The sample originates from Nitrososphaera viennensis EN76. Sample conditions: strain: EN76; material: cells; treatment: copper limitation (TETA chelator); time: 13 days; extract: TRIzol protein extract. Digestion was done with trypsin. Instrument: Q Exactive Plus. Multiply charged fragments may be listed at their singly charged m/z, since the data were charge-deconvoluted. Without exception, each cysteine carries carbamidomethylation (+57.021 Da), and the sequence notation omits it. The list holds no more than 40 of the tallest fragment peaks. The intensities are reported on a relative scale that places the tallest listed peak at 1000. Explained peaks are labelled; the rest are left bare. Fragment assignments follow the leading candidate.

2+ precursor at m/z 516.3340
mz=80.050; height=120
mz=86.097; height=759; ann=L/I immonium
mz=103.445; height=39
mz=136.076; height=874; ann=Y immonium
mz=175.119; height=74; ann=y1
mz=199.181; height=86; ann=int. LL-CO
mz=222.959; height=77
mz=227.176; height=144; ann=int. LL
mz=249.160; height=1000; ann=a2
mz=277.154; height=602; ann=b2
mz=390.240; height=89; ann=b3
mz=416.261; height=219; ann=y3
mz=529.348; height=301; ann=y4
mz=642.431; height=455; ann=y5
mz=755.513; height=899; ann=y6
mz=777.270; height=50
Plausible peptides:
- YLLLLLQR	99%
Modifications: none
Calculated mass: 1030.6539 Da
Precursor mass error: -0.4 ppm
Explained intensity: 95%
Cleavages seen: 5 of 7
Source protein: LPPG:FO 2-phospho-L-lactate transferase (cofD, A0A060HC34)
Taxon: Nitrososphaera viennensis